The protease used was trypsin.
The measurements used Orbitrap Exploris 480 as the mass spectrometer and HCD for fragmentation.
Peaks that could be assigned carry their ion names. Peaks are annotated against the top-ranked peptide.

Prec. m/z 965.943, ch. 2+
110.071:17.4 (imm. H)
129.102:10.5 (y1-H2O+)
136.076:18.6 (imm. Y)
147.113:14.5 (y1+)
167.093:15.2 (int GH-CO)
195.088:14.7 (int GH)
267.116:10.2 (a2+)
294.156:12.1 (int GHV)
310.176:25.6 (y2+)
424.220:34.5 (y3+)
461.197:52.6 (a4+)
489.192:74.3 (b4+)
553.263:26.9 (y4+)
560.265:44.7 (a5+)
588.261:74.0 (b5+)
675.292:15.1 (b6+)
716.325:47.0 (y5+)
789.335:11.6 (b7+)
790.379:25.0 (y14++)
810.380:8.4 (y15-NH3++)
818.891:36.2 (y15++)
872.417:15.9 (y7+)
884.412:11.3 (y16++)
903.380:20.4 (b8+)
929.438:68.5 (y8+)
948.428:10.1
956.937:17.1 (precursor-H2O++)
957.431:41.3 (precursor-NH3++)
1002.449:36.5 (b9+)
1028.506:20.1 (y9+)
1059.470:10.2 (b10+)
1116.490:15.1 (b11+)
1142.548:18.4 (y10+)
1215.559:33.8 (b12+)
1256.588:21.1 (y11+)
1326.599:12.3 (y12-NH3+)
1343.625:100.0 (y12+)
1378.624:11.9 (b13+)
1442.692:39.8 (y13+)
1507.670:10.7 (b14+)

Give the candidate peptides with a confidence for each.
YMGHVSNNVGGVYENYK
Posterior probability: 99%
Competing matches: -

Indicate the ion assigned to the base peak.
Identity of m/z 1343.625: y12+ - the last 12 residues (SNNVGGVYENYK), charge 1+.

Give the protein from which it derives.
Zinc-dependent metalloprotease (Celly_0681, F0RBB3, Cellulophaga lytica), residues 619 to 635.

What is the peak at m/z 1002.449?
m/z: 1002.449 | Ion: b9+ | Description: the first 9 residues (YMGHVSNNV), charge 1+